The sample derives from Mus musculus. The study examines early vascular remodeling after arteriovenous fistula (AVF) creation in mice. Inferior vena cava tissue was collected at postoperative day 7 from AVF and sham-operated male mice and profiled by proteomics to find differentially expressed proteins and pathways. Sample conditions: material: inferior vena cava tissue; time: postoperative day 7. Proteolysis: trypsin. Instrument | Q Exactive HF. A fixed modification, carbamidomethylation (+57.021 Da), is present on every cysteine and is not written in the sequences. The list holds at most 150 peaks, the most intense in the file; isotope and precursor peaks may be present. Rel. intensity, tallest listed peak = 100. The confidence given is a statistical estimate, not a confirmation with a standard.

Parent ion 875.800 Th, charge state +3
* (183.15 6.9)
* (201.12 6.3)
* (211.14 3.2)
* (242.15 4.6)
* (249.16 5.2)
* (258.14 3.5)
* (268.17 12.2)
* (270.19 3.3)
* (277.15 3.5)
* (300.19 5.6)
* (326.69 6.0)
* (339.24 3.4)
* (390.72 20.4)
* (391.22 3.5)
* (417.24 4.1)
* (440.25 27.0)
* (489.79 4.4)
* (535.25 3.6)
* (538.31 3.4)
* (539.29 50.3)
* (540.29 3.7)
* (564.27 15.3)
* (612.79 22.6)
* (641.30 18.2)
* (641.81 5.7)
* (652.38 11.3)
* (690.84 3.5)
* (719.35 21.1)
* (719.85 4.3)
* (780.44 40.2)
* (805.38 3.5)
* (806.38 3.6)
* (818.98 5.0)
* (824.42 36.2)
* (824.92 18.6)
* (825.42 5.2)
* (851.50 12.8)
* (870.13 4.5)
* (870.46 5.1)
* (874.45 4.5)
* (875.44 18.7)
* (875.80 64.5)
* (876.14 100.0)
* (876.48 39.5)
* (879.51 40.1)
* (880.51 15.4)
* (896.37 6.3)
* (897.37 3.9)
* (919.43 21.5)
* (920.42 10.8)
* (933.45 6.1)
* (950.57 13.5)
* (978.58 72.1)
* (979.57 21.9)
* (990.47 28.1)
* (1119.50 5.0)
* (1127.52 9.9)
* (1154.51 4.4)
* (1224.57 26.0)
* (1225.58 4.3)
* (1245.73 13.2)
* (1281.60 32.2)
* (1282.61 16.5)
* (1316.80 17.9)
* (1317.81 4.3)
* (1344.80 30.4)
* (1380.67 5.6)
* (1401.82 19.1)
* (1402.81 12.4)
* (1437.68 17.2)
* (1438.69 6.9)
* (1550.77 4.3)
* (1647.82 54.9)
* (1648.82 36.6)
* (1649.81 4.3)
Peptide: RLPGDIQVVPIGVGPHANMQELER (confidence 99%)
PTMs: none; Molecular formula: C114H189N35O34S; Intensity explained: 90%; Bonds covered: 16 of 23; Source protein: von Willebrand factor (Vwf, Q8CIZ8); Taxon: Mus musculus; Measured neutral mass: 2624.378 Da; Residues whose order the peaks leave open: R1-L2, P3-D5, M19-E21, L22-R24
Identified fragments: 183.15 [internal-LP-CO] | 211.14 [internal-LP] | 242.15 [internal-IQ] | 268.17 [internal-LPG] | 270.19 [b2] | 326.69 [b6 2+] | 390.72 [b7 2+] | 391.22 [b7 2+ iso1] | 417.24 [y3] | 440.25 [b8 2+] | 489.79 [b9 2+] | 538.31 [b10 2+] | 539.29 [b5] | 540.29 [b5 iso1] | 564.27 [y9 2+] | 612.79 [y10 2+] | 641.30 [y11 2+] | 652.38 [b6] | 690.84 [y12 2+] | 719.35 [y13 2+] | 719.85 [y13 2+ iso1] | 780.44 [b7] | 805.38 [y6] | 824.42 [y15 2+] | 824.92 [y15 2+ iso1] | 825.42 [y15 2+ iso2] | 851.50 [a8] | 870.13 [parent-NH3 3+] | 870.46 [parent-NH3 3+ iso1] | 875.80 [parent 3+] | 876.14 [parent 3+ iso1] | 876.48 [parent 3+ iso2] | 879.51 [b8] | 880.51 [b8 iso1] | 919.43 [y7] | 950.57 [a9] | 978.58 [b9] | 979.57 [b9 iso1] | 990.47 [y8] | 1127.52 [y9] | 1224.57 [y10] | 1245.73 [b12] | 1281.60 [y11] | 1282.61 [y11 iso1] | 1316.80 [a13] | 1317.81 [a13 iso1] | 1344.80 [b13] | 1380.67 [y12] | 1401.82 [b14] | 1437.68 [y13] | 1438.69 [y13 iso1] | 1550.77 [y14] | 1647.82 [y15] | 1648.82 [y15 iso1]